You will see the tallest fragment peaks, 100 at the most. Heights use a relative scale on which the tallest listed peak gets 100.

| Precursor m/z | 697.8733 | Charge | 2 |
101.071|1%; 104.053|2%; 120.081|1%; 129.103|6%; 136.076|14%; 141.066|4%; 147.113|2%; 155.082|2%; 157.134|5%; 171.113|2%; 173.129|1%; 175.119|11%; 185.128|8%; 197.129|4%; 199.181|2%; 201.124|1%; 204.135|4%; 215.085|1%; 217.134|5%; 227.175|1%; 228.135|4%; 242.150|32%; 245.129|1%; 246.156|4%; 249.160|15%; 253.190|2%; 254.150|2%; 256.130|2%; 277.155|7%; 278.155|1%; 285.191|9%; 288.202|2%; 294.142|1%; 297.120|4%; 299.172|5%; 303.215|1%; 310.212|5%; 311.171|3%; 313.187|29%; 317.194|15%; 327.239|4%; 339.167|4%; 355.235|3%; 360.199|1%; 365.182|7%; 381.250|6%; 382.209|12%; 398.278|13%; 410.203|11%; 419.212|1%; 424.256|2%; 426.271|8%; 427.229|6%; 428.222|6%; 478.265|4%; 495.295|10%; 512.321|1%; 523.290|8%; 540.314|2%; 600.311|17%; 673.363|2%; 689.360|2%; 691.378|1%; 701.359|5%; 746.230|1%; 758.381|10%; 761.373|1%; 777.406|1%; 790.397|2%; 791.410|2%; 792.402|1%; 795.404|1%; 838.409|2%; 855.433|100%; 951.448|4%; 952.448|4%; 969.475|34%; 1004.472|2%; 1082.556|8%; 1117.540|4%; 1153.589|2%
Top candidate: AGLALNPGTPADAAR - confident
Modified residues: none
Molecular formula: C59H99N19O20
Monoisotopic mass: 1393.7314 Da
Explained intensity: 68%
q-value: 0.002
Precursor neutral mass: 1393.732 Da
Order not shown by the fragments: A1-L3, P10-D12
Peak labels: 101.071 (a2); 155.082 (internal PG); 157.134 (internal LA-CO); 171.113 (internal GL); 175.119 (y1); 185.128 (internal LA); 228.135 (internal LN); 242.150 (b3); 246.156 (y2); 256.130 (internal PGT); 285.191 (a4); 299.172 (internal ALN); 313.187 (b4); 317.194 (y3); 355.235 (internal GLAL); 382.209 (internal LNPG); 398.278 (a5); 419.212 (y9-H2O^2); 426.271 (b5); 428.222 (y9^2); 512.321 (a6); 523.290 (b6-NH3); 540.314 (b6); 600.311 (y6); 689.360 (parent-NH3^2); 701.359 (y7); 758.381 (y8); 838.409 (y9-NH3); 855.433 (y9); 952.448 (y10-NH3); 969.475 (y10); 1082.556 (y11); 1153.589 (y12)

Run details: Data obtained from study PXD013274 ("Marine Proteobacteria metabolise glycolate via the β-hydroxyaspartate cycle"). The sample under study is from Paracoccus denitrificans PD1222. The protein sample was treated with trypsin for digestion. Instrument = Q Exactive.